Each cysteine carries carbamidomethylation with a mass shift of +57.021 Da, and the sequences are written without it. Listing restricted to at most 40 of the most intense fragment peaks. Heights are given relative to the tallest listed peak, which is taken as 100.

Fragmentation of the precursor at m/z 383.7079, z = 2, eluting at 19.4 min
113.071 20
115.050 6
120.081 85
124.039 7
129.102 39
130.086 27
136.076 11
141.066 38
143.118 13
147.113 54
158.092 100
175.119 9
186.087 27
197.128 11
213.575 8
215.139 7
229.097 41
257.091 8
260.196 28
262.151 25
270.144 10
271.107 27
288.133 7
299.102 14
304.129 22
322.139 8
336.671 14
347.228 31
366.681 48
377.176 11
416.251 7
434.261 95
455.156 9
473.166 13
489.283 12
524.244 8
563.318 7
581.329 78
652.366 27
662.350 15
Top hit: NAFSSLK 99%
Molecular formula: C34H55N9O11; Mass error: -1.1 ppm; Share of listed intensity explained: 62%; Bonds covered: 6 of 6
Peak annotations:
120.081  imm(F)
129.102  y1-H2O
130.086  y1-NH3
147.113  y1
158.092  a2
186.087  b2
260.196  y2
304.129  int FSS-H2O
322.139  int FSS
347.228  y3
416.251  y4-H2O
434.261  y4
563.318  y5-H2O
581.329  y5
652.366  y6

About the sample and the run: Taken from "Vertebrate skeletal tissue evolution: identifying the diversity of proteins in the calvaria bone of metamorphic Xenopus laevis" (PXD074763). Sample organism: Xenopus laevis. Recorded for this sample: material: calvaria bone (frontoparietal); time: stage NF60 (metamorphic tadpole). The sample was digested using trypsin. Instrument: Q Exactive HF-X; fragmentation: HCD.